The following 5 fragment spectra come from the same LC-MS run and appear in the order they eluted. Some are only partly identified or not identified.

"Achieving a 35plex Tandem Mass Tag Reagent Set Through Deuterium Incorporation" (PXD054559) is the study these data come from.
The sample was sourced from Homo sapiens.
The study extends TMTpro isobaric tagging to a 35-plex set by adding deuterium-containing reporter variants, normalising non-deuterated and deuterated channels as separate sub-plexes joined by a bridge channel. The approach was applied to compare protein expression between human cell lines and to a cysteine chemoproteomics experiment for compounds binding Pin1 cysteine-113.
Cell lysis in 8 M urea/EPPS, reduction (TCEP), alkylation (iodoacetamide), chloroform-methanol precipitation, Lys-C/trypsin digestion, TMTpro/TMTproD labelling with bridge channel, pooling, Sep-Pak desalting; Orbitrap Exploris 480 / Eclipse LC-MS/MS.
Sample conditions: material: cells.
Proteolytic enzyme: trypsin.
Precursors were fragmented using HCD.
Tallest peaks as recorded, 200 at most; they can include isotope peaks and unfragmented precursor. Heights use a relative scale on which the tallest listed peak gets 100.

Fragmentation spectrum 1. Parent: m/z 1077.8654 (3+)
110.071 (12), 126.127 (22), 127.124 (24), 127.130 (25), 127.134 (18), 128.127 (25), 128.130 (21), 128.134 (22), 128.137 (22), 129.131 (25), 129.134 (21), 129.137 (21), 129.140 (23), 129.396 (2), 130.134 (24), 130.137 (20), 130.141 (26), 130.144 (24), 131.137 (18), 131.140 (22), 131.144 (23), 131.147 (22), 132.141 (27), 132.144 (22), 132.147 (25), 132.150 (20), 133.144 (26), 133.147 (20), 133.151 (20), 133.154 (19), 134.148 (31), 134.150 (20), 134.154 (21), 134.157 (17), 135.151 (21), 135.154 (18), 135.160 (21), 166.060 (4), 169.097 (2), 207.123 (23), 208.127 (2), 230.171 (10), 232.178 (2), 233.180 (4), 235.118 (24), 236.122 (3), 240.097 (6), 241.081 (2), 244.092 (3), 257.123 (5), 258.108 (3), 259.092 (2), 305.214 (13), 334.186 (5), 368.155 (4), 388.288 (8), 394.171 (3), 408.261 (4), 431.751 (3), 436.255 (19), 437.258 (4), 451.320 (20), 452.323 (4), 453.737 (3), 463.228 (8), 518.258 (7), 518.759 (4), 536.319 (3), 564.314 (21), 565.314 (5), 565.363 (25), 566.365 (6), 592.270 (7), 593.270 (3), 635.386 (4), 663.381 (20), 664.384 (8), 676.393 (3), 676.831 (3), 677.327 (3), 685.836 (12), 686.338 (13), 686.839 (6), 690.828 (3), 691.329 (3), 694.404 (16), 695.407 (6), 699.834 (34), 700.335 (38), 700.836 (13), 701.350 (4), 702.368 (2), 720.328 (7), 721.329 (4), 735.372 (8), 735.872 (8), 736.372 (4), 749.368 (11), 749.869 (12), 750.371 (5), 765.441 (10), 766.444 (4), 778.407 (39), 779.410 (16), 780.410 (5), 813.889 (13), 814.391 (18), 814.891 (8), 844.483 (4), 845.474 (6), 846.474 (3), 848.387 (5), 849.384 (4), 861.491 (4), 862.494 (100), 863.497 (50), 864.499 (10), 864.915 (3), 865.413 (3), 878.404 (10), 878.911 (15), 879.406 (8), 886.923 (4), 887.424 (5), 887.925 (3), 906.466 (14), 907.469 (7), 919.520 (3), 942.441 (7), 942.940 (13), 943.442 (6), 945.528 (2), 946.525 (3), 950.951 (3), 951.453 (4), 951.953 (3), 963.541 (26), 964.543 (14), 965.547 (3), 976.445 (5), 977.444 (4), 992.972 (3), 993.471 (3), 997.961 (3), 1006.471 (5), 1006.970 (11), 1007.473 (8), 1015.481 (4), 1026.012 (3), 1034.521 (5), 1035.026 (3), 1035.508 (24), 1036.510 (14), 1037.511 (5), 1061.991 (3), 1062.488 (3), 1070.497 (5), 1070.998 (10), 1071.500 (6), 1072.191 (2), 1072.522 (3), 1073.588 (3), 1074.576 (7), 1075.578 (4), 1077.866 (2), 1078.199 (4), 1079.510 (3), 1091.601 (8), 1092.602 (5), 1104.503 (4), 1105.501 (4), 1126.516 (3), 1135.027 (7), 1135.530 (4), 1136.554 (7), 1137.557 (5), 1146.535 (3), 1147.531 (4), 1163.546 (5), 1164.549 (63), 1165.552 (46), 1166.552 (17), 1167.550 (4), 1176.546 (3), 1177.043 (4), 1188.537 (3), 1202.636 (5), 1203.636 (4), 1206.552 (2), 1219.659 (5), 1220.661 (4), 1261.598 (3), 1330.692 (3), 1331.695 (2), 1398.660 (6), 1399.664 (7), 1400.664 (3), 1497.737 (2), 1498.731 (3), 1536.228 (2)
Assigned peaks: 110.071 immonium H, 126.127 reporter, 127.124 reporter, 127.130 reporter, 127.134 reporter, 128.127 reporter, 128.130 reporter, 128.134 reporter, 128.137 reporter, 129.131 reporter, 129.134 reporter, 129.137 reporter, 129.140 reporter, 130.134 reporter, 130.137 reporter, 130.141 reporter, 130.144 reporter, 131.137 reporter, 131.140 reporter, 131.144 reporter, 131.147 reporter, 132.141 reporter, 132.144 reporter, 132.147 reporter, 132.150 reporter, 133.144 reporter, 133.147 reporter, 133.151 reporter, 133.154 reporter, 134.148 reporter, 134.150 reporter, 134.154 reporter, 134.157 reporter, 135.151 reporter, 135.154 reporter, 135.160 reporter, 169.097 int(PA), 207.123 int(PH-CO), 208.127 int(PH-CO) M+1, 235.118 int(PH), 236.122 int(PH) M+1, 240.097 int(QE-H2O), 241.081 int(EE-H2O), 244.092 int(DQ), 257.123 int(QQ), 258.108 int(QE), 259.092 int(EE), 305.214 tag ion, 334.186 int(PHV), 408.261 a1+, 431.751 y5++, 436.255 b1+, 437.258 b1+ M+1, 451.320 y1+, 452.323 y1+ M+1, 463.228 int(EPHV), 536.319 a2+, 564.314 b2+, 565.314 b2+ M+1, 565.363 y2+, 566.365 y2+ M+1, 592.270 int(PHVEE), 593.270 int(PHVEE) M+1, 635.386 a3+, 663.381 b3+, 664.384 b3+ M+1, 676.393 y3-H2O+, 690.828 b9-H2O++, 691.329 b9-H2O++ M+1, 694.404 y3+, 695.407 y3+ M+1, 699.834 b9++, 700.335 b9++ M+1, 700.836 b9++ M+2, 720.328 int(PHVEEQ), 721.329 int(PHVEEQ) M+1, 749.368 b10++, 749.869 b10++ M+1, 750.371 b10++ M+2, 765.441 y4+, 766.444 y4+ M+1, 778.407 b4+, 779.410 b4+ M+1, 780.410 b4+ M+2, 813.889 b11++, 814.391 b11++ M+1, 814.891 b11++ M+2, 844.483 y5-H2O+, 845.474 y5-NH3+, 846.474 y5-NH3+ M+1, 862.494 y5+, 863.497 y5+ M+1, 864.499 y5+ M+2, 878.404 b12++, 878.911 b12++ M+1, 879.406 b12++ M+2, 906.466 b5+, 907.469 b5+ M+1, 942.441 b13++, 942.940 b13++ M+1, 943.442 b13++ M+2, 945.528 y6-H2O+, 946.525 y6-H2O+ M+1, 963.541 y6+, 964.543 y6+ M+1, 965.547 y6+ M+2, 997.961 b14-NH3++, 1006.471 b14++, 1006.970 b14++ M+1, 1007.473 b14++ M+2, 1035.508 b6+, 1036.510 b6+ M+1, 1037.511 b6+ M+2, 1061.991 b15-NH3++, 1062.488 b15-NH3++ M+1, 1070.497 b15++, 1070.998 b15++ M+1, 1071.500 b15++ M+2, 1073.588 y7-H2O+, 1074.576 y7-NH3+, 1075.578 y7-NH3+ M+1, 1091.601 y7+, 1092.602 y7+ M+1, 1136.554 a7+, 1137.557 a7+ M+1, 1146.535 b7-H2O+, 1147.531 b7-NH3+, 1164.549 b7+, 1165.552 b7+ M+1, 1166.552 b7+ M+2, 1167.550 b7+ M+3, 1176.546 b17-NH3++, 1177.043 b17-NH3++ M+1, 1202.636 y8-NH3+, 1203.636 y8-NH3+ M+1, 1219.659 y8+, 1220.661 y8+ M+1, 1261.598 b8+, 1330.692 y9-NH3+, 1331.695 y9-NH3+ M+1, 1398.660 b9+, 1399.664 b9+ M+1, 1400.664 b9+ M+2, 1497.737 b10+, 1498.731 b10+ M+1
Top hit: [+304.2071]-MQVDQEEPHVEEQQQQTPAENK[+304.2071] isolated at M+1 - low, 60%; or [+304.2071]-MQVDQEEPHVEEQQ[+0.9840]QQTPAENK[+304.2071] - very low, 15%; or [+304.2071]-MQVDQEEPHVEEQ[+0.9840]QQQTPAENK[+304.2071] - very low, 10%
Observed mass: 3230.574 Da (M+1 peak)

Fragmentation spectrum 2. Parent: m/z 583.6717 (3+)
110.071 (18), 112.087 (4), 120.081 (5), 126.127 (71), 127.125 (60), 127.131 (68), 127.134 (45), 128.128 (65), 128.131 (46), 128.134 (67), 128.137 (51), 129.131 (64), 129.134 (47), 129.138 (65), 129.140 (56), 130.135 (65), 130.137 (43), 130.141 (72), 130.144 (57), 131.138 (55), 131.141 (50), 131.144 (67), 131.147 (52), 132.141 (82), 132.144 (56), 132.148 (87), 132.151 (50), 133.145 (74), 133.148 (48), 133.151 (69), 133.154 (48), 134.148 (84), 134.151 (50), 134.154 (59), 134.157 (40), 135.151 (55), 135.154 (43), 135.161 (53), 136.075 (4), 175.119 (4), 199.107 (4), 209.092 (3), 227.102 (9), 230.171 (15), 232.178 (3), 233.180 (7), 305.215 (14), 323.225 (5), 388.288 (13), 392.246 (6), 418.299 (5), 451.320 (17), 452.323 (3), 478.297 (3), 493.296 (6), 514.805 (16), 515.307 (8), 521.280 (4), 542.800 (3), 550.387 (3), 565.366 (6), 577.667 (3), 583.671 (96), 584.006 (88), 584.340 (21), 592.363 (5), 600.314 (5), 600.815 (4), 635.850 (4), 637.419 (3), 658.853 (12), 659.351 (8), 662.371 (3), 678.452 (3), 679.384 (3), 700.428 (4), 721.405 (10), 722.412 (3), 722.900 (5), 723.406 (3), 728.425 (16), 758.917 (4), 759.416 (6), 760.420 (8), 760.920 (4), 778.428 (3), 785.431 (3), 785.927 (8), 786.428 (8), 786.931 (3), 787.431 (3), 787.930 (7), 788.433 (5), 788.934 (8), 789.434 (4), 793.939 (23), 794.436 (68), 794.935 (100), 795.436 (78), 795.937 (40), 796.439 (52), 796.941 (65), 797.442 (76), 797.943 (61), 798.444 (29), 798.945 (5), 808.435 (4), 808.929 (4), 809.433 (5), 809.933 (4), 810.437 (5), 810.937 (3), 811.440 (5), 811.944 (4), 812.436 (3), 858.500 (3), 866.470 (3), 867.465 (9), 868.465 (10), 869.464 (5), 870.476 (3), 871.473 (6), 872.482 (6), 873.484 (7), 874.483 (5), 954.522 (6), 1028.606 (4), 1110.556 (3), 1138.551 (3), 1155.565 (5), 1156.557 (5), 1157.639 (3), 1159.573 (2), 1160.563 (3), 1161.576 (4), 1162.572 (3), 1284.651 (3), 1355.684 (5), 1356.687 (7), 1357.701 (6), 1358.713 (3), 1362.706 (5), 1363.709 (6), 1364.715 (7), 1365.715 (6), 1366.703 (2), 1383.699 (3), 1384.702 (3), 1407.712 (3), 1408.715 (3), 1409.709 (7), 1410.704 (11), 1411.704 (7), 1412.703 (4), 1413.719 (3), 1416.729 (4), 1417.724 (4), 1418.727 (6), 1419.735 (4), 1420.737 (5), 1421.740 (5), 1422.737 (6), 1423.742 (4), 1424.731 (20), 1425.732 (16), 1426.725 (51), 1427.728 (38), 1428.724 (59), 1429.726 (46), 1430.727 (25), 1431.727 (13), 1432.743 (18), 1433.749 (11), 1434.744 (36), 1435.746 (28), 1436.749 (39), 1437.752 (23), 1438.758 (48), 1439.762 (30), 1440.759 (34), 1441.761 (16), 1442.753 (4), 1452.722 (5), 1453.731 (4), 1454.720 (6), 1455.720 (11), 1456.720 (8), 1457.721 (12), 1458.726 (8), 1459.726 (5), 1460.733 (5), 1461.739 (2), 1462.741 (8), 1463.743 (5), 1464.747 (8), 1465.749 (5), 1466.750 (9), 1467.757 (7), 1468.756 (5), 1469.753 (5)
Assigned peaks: none made
Top hit: unknown
Observed mass: 1747.993 Da

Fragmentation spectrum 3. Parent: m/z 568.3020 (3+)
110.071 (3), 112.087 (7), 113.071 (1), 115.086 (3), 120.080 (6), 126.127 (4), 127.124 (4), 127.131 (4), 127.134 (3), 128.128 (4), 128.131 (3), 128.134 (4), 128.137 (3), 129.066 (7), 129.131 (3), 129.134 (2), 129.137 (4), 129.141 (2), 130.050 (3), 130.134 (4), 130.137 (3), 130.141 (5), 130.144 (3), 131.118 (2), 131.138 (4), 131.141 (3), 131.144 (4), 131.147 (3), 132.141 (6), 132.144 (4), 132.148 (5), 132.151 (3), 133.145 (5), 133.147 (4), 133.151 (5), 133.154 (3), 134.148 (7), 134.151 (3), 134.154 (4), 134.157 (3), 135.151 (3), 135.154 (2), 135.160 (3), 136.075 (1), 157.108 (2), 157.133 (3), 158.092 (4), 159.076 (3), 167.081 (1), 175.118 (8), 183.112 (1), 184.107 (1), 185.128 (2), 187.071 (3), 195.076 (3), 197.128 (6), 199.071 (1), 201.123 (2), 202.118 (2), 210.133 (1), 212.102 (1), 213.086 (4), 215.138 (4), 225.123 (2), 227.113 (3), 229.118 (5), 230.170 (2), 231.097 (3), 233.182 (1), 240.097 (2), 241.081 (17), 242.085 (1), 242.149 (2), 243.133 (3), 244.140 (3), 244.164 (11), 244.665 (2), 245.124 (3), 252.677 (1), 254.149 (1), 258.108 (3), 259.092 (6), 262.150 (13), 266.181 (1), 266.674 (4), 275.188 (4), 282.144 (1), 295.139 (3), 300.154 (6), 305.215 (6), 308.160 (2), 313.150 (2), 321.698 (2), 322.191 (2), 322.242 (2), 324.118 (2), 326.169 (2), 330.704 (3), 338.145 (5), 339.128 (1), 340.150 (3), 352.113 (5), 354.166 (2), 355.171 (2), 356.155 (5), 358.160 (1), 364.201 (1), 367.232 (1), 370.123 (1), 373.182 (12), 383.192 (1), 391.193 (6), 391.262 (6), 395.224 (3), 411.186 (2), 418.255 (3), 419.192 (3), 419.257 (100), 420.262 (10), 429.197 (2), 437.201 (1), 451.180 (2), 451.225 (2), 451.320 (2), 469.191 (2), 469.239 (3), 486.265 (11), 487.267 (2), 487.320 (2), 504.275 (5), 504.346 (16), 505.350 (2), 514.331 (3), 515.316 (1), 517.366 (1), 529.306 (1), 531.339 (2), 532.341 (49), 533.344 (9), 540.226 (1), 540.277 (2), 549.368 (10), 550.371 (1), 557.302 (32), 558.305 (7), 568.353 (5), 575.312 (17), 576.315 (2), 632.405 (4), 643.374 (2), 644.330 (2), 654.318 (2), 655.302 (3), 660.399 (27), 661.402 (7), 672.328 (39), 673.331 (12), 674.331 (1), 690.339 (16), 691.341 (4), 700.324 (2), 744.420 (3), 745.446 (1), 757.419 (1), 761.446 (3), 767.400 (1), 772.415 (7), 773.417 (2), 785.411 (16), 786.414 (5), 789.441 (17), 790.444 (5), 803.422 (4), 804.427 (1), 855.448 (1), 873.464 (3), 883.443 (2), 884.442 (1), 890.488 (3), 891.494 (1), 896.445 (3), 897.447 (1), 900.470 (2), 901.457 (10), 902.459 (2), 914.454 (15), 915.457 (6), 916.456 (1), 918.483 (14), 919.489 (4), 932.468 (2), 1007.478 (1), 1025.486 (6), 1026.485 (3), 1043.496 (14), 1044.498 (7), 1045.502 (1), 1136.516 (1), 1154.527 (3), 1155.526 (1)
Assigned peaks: none made
Top hit: no confident match
Observed mass: 1701.884 Da

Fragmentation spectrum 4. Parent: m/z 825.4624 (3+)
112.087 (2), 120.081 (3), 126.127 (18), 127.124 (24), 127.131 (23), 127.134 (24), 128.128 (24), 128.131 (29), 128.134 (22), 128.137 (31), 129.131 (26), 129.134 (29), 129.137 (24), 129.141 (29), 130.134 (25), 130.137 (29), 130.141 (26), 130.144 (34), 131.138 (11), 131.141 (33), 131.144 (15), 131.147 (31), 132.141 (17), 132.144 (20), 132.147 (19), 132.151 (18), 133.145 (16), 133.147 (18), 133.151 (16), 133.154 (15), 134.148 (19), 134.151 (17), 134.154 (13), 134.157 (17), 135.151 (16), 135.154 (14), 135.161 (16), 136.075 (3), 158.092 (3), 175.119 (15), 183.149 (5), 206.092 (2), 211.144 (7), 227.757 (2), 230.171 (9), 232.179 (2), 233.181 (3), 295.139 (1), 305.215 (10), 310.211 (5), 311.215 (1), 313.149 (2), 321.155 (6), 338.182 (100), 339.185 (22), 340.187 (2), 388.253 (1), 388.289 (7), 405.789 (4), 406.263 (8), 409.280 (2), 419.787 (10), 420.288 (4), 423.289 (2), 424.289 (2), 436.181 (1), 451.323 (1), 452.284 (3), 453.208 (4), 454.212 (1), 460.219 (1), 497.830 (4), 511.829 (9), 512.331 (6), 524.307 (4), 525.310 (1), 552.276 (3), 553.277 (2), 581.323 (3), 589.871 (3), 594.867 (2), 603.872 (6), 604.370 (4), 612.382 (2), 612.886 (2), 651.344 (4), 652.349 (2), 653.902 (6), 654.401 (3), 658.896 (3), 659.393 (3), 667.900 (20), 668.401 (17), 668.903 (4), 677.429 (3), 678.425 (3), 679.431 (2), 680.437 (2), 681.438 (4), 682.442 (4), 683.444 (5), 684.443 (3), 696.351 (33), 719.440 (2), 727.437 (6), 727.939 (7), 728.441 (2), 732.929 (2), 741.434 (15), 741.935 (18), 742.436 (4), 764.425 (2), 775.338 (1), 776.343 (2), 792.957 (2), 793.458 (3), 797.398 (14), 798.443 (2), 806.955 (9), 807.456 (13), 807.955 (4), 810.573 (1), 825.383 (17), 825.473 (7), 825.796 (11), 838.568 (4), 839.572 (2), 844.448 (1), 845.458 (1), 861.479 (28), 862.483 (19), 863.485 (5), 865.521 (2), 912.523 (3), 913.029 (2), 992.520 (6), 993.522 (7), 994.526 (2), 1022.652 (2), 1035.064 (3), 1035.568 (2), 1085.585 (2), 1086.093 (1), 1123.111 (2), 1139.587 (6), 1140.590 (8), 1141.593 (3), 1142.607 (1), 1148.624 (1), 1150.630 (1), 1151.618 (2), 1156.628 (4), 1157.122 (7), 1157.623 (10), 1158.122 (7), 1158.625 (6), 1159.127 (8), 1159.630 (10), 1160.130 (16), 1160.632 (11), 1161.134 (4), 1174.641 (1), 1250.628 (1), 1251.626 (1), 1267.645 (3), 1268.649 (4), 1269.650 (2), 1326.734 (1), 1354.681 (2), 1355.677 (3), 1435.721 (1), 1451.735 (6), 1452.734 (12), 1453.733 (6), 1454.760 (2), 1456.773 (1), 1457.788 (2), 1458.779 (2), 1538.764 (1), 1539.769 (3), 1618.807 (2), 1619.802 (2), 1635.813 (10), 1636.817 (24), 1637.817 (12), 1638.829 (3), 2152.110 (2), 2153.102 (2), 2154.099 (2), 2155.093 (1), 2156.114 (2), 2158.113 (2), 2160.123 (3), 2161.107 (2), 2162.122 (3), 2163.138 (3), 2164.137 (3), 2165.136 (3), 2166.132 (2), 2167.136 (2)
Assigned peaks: 112.087 immonium R-NH3, 120.081 immonium F, 126.127 reporter, 127.124 reporter, 127.131 reporter, 127.134 reporter, 128.128 reporter, 128.131 reporter, 128.134 reporter, 128.137 reporter, 129.131 reporter, 129.134 reporter, 129.137 reporter, 129.141 reporter, 130.134 reporter, 130.137 reporter, 130.141 reporter, 130.144 reporter, 131.138 reporter, 131.141 reporter, 131.144 reporter, 131.147 reporter, 132.141 reporter, 132.144 reporter, 132.147 reporter, 132.151 reporter, 133.145 reporter, 133.147 reporter, 133.151 reporter, 133.154 reporter, 134.148 reporter, 134.151 reporter, 134.154 reporter, 134.157 reporter, 135.151 reporter, 135.154 reporter, 135.161 reporter, 136.075 immonium Y, 158.092 y1-NH3+, 175.119 y1+, 183.149 int(PL-CO), 211.144 int(PL), 295.139 int(PSQ-H2O), 305.215 tag ion, 310.211 int(PLV), 311.215 int(PLV) M+1, 313.149 int(PSQ), 321.155 y2-NH3+, 338.182 y2+, 339.185 y2+ M+1, 340.187 y2+ M+2, 406.263 b1+, 409.280 int(PLVV), 419.787 b2++, 420.288 b2++ M+1, 436.181 y3-NH3+, 453.208 y3+, 454.212 y3+ M+1, 460.219 int(PSQF), 511.829 b4++, 512.331 b4++ M+1, 524.307 int(PLVVD), 525.310 int(PLVVD) M+1, 552.276 y4+, 553.277 y4+ M+1, 594.867 b6-H2O++, 603.872 b6++, 604.370 b6++ M+1, 651.344 y5+, 652.349 y5+ M+1, 658.896 b7-H2O++, 659.393 b7-H2O++ M+1, 667.900 b7++, 668.401 b7++ M+1, 668.903 b7++ M+2, 732.929 b8-NH3++, 741.434 b8++, 741.935 b8++ M+1, 742.436 b8++ M+2, 764.425 y6+, 798.443 b9-NH3++, 806.955 b9++, 807.456 b9++ M+1, 807.955 b9++ M+2, 810.573 a2+, 838.568 b2+, 839.572 b2+ M+1, 844.448 y7-NH3+, 845.458 y7-NH3+ M+1, 861.479 y7+, 862.483 y7+ M+1, 863.485 y7+ M+2, 992.520 y8+, 993.522 y8+ M+1, 994.526 y8+ M+2, 1022.652 b4+, 1139.587 y9+, 1140.590 y9+ M+1, 1141.593 y9+ M+2, 1250.628 y10-NH3+, 1251.626 y10-NH3+ M+1, 1267.645 y10+, 1268.649 y10+ M+1, 1269.650 y10+ M+2, 1354.681 y11+, 1355.677 y11+ M+1, 1451.735 y12+, 1452.734 y12+ M+1, 1453.733 y12+ M+2, 1538.764 y13+, 1539.769 y13+ M+1, 1618.807 y14-NH3+, 1619.802 y14-NH3+ M+1, 1635.813 y14+, 1636.817 y14+ M+1, 1637.817 y14+ M+2, 1638.829 y14+ M+3
Top hit: [+304.2071]-TK[+304.2071]PSPSQFMPLVVDYR isolated at M+1 - high, 90%
Intensity explained: 79%
Observed mass: 2473.365 Da (M+1 peak)

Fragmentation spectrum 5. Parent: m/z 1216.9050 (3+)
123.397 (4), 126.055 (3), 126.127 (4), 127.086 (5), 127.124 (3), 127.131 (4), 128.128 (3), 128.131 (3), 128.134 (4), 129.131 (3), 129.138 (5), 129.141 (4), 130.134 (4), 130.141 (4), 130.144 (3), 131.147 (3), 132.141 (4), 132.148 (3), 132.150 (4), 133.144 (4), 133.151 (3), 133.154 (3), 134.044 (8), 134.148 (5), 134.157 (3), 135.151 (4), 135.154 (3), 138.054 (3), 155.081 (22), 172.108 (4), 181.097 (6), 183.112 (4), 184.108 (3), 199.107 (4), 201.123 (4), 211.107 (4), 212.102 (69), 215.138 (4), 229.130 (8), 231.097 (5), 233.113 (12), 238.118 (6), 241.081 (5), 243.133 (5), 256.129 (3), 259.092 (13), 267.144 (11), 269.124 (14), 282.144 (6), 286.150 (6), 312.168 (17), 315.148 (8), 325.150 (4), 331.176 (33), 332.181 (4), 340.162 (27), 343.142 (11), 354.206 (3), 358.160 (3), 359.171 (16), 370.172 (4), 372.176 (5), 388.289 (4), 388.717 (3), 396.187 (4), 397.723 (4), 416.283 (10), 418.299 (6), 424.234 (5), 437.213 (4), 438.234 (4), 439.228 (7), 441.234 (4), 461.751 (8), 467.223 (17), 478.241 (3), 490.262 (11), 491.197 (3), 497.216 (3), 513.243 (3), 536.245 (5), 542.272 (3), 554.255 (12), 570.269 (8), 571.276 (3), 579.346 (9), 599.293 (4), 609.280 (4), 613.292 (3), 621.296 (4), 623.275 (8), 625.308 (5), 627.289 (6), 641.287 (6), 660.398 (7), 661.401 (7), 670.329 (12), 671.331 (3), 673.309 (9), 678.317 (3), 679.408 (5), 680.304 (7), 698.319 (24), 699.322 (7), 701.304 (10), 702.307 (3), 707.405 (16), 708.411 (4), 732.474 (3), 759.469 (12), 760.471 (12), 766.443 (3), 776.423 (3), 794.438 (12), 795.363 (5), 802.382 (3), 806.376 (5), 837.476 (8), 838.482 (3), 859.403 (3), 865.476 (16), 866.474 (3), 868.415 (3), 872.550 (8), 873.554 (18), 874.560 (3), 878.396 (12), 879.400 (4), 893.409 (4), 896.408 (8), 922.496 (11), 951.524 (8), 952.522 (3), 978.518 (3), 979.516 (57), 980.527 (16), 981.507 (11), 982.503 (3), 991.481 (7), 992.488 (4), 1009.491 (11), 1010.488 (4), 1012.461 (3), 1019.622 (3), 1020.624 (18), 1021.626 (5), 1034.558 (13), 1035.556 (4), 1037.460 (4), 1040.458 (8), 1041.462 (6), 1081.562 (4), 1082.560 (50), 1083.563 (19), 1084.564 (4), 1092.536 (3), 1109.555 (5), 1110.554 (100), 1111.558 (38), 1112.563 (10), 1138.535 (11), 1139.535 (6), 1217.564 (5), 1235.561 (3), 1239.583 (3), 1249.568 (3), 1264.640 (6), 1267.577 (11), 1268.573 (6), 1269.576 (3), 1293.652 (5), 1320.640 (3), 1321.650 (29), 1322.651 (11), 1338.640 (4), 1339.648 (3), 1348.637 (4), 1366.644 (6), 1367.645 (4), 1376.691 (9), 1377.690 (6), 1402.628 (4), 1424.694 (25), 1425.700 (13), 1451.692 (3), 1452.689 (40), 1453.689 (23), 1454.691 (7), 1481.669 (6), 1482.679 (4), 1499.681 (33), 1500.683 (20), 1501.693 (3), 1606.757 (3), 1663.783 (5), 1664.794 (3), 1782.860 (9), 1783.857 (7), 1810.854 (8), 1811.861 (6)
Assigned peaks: 126.127 reporter, 127.124 reporter, 127.131 reporter, 128.128 reporter, 128.131 reporter, 128.134 reporter, 129.131 reporter, 129.138 reporter, 129.141 reporter, 130.134 reporter, 130.141 reporter, 130.144 reporter, 131.147 reporter, 132.141 reporter, 132.148 reporter, 132.150 reporter, 133.144 reporter, 133.151 reporter, 133.154 reporter, 134.148 reporter, 134.157 reporter, 135.151 reporter, 135.154 reporter, 212.102 int(PGG), 233.113 y2+, 238.118 int(GPT-H2O), 256.129 int(GPT), 269.124 int(QS[-18.0106]A), 282.144 int(PPS), 340.162 int(PGGGA), 343.142 int(PGGM), 358.160 int(EEV), 359.171 int(PGGF), 370.172 int(PSGGA), 372.176 int(IEE), 396.187 int(PPSGG), 418.299 b1+, 437.213 int(PGGGAP), 441.234 int(PTIE), 467.223 int(PPSGGA), 491.197 y4+, 497.216 int(PGGMPG), 513.243 int(PGGFPG), 802.382 y7+, 859.403 y8+, 1082.560 a8+, 1083.563 a8+ M+1, 1084.564 a8+ M+2, 1092.536 b8-H2O+, 1110.554 b8+, 1111.558 b8+ M+1, 1112.563 b8+ M+2, 1293.652 a11+, 1321.650 b11+, 1322.651 b11+ M+1, 1402.628 y15+, 1424.694 a12+, 1425.700 a12+ M+1, 1452.689 b12+, 1453.689 b12+ M+1, 1454.691 b12+ M+2, 1481.669 y16-H2O+, 1482.679 y16-H2O+ M+1, 1499.681 y16+, 1500.683 y16+ M+1, 1501.693 y16+ M+2, 1606.757 b14+, 1663.783 b15+, 1664.794 b15+ M+1, 1782.860 a16+, 1783.857 a16+ M+1, 1810.854 b16+, 1811.861 b16+ M+1
Top hit: [+304.2071]-LYQS[-18.0106]AGGM[+15.9949]PGGMPGGFPGGGAPPSGGASSGPTIEEVD - very low, 35%
Observed mass: 3647.693 Da